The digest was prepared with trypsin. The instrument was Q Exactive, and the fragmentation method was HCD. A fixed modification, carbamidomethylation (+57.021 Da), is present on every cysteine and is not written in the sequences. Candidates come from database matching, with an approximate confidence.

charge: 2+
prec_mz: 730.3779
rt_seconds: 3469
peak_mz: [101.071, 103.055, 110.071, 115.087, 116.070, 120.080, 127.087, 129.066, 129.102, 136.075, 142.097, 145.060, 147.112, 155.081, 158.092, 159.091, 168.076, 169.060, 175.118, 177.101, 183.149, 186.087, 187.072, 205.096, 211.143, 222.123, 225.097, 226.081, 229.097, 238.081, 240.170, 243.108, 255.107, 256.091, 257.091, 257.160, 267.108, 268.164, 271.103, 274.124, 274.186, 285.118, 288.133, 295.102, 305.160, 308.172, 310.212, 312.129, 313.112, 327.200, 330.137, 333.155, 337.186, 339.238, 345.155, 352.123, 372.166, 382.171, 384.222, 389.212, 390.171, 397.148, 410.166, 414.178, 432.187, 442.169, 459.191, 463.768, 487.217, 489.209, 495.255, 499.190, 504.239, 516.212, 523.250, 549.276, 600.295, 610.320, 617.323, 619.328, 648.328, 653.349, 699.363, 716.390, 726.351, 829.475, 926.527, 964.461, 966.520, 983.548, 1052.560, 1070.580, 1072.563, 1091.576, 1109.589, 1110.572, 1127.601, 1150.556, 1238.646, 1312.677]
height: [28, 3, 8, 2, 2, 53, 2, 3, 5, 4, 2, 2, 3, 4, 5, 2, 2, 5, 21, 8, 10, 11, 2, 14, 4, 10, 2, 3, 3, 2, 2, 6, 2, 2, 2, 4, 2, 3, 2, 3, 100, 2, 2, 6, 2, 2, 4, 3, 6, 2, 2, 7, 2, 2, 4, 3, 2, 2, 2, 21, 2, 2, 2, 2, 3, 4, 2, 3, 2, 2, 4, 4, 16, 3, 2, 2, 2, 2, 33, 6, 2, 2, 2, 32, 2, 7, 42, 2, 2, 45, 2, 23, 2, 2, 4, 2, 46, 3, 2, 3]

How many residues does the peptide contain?
14 residues.

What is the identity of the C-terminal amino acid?
Arginine, i.e. R.

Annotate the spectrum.
175.12 → y1
274.19 → y2
389.21 → y3
504.24 → y4
617.32 → y5
716.39 → y6
829.48 → y7
926.53 → y8
463.77 → y8++
983.55 → y9
1070.58 → y10
1127.60 → y11
1312.68 → y13
205.10 → b2
333.16 → b3
390.17 → b4
158.09 → y1-NH3
257.16 → y2-NH3
487.22 → y4-NH3
600.30 → y5-NH3
699.36 → y6-NH3
966.52 → y9-NH3
1052.56 → y10-H2O
1109.59 → y11-H2O
1110.57 → y11-NH3
619.33 → y12-H2O++
648.33 → y13-NH3++
372.17 → b4-H2O
726.35 → b8-H2O
177.10 → a2
305.16 → a3
127.09 → internal GP-CO
145.06 → internal GS
155.08 → internal GP
183.15 → internal PI-CO
186.09 → internal GQ
211.14 → internal PI
243.11 → internal GQG
268.16 → internal GPI
310.21 → internal PIV
330.14 → internal GQGS
653.35 → internal PIVLDD
101.07 → Imm-Q
120.08 → Imm-F

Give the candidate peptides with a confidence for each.
  FGQGSGPIVLDDVR, 0.99

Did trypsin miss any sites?
It has none.

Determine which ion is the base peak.
Peak m/z 274.186 -> y2: the last 2 residues (VR), charge 1+.

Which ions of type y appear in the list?
y1, y2, y3, y4, y5, y6, y7, y8, y9, y10, y11 and y13.

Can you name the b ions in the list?
b2, b3 and b4.